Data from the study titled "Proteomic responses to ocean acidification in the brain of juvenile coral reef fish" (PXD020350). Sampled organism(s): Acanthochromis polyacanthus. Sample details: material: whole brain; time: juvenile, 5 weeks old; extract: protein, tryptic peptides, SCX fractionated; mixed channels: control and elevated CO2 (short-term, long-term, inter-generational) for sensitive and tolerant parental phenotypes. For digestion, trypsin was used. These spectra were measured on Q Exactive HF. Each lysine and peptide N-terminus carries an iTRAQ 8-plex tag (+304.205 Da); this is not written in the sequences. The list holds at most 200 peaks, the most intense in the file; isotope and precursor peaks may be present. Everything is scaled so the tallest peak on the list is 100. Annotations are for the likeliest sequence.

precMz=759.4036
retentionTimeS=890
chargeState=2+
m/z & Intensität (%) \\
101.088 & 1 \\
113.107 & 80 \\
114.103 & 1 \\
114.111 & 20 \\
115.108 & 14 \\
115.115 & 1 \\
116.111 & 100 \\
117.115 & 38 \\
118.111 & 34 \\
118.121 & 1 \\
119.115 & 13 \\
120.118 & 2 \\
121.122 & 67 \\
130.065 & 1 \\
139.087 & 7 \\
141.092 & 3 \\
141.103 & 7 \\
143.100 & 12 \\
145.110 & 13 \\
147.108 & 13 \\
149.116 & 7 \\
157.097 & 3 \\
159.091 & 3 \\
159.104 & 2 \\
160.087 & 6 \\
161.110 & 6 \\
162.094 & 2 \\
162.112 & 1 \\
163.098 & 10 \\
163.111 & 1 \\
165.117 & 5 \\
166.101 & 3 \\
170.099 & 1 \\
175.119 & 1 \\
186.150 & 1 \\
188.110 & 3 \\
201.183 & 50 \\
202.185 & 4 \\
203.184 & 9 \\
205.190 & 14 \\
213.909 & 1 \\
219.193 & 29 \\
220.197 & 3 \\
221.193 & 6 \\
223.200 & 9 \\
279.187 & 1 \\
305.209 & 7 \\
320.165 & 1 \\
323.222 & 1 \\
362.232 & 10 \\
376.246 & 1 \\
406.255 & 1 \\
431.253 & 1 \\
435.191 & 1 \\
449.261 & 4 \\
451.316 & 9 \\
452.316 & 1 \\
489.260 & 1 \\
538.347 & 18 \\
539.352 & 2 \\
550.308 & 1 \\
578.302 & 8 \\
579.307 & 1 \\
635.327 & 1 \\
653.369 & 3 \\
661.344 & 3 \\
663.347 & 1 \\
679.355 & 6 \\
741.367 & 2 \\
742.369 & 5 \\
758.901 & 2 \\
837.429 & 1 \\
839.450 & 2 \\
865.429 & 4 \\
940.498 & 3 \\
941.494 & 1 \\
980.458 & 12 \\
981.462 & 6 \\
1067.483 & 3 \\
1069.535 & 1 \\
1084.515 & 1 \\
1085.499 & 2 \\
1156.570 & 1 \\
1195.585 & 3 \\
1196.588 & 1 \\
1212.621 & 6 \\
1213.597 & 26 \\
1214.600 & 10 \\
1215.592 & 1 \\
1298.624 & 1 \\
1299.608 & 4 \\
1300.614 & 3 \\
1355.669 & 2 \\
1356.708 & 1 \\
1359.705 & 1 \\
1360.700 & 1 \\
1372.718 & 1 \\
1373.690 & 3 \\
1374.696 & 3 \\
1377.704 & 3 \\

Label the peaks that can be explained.
451.316,y1
538.347,y2
653.369,y3
839.450,y4
940.498,y5
1069.535,y6
1156.570,y7
362.232,b1
449.261,b2
578.302,b3
679.355,b4
865.429,b5
980.458,b6
1067.483,b7
431.253,b2-H2O
661.344,b4-H2O
550.308,a3
837.429,a5
159.091,Imm-W
305.209,tag ion
113.107,tag reporter
114.103,tag reporter
114.111,tag reporter
115.108,tag reporter
115.115,tag reporter
116.111,tag reporter
117.115,tag reporter
118.111,tag reporter
118.121,tag reporter
119.115,tag reporter
120.118,tag reporter
121.122,tag reporter
452.316,y1 isotope
539.352,y2 isotope
579.307,b3 isotope
941.494,y5 isotope
981.462,b6 isotope

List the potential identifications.
GSETWDSK (0.99)

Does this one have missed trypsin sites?
No site was missed.

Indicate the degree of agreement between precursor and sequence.
m/z calculated: 759.4064. Resulting error: -3.7 ppm.

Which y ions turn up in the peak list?
y1, y2, y3, y4, y5, y6 and y7.

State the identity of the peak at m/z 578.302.
At m/z 578.302: b3, corresponding to the first 3 residues (GSE), charge 1+.